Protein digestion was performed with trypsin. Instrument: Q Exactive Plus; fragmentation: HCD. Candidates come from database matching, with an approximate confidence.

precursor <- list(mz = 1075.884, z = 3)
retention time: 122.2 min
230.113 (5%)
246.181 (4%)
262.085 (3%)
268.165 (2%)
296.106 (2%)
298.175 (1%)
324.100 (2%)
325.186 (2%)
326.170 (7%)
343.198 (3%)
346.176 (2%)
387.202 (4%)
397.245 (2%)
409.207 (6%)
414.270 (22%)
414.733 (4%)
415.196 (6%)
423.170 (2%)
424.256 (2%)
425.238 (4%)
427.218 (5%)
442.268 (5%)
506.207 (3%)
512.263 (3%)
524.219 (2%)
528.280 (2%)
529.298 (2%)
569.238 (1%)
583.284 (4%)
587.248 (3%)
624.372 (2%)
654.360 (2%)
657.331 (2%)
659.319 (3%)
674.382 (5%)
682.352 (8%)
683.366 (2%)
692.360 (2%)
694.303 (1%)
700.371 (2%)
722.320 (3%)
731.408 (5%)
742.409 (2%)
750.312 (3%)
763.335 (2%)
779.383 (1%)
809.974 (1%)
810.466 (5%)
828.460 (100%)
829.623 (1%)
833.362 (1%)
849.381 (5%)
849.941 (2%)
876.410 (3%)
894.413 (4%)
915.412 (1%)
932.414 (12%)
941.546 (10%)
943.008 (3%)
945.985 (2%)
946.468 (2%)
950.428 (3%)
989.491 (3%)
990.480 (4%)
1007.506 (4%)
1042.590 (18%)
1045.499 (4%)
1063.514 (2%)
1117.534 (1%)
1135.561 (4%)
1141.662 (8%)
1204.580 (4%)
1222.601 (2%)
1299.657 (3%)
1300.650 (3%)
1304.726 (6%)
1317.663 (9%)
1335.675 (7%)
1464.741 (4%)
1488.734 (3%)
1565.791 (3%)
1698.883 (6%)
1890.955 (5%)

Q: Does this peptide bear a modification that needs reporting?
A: Reportable modification: yes; carbamidomethylation on C17.

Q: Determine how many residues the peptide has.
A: Peptide length = 29 residues.

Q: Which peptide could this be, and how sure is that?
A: QTLVSYSDIQSLPDLTC[Carbamidomethyl]YVTLPGPYPAVK (almost certain)

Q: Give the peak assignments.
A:
y(2)	246.181
y(4)	414.270
y(6)	674.382
y(7)	731.408
y(8)	828.460
y(8)²⁺	414.733
y(9)	941.546
y(10)	1042.590
y(11)	1141.662
y(12)	1304.726
y(13)	1464.741
y(14)	1565.791
y(17)	1890.955
y(17)²⁺	945.985
b(2)	230.113
b(3)	343.198
b(4)	442.268
b(5)	529.298
b(6)	692.360
b(7)	779.383
b(8)	894.413
b(9)	1007.506
b(10)	1135.561
b(11)	1222.601
b(12)	1335.675
y(4)-NH3	397.245
b(3)-H2O	325.186
b(3)-NH3	326.170
b(4)-H2O	424.256
b(4)-NH3	425.238
b(8)-H2O	876.410
b(9)-H2O	989.491
b(9)-NH3	990.480
b(11)-H2O	1204.580
b(12)-H2O	1317.663
int TC[Carbamidomethyl]	262.085
int LPG	268.165
int C[Carbamidomethyl]Y-CO	296.106
int SLP	298.175
int C[Carbamidomethyl]Y	324.100
int PGPY	415.196
int C[Carbamidomethyl]YV	423.170
int PDLT	427.218
int TC[Carbamidomethyl]YV	524.219
int PYPAV	528.280
int PGPYPA	583.284
int PDLTC[Carbamidomethyl]	587.248
int PDLTC[Carbamidomethyl]Y	750.312

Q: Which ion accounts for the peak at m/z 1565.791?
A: Ion: y(14). m/z: 1565.791. Corresponds to the last 14 residues (TCYVTLPGPYPAVK), charge 1+.

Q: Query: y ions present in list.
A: y2, y4, y6, y7, y8, y9, y10, y11, y12, y13, y14 and y17.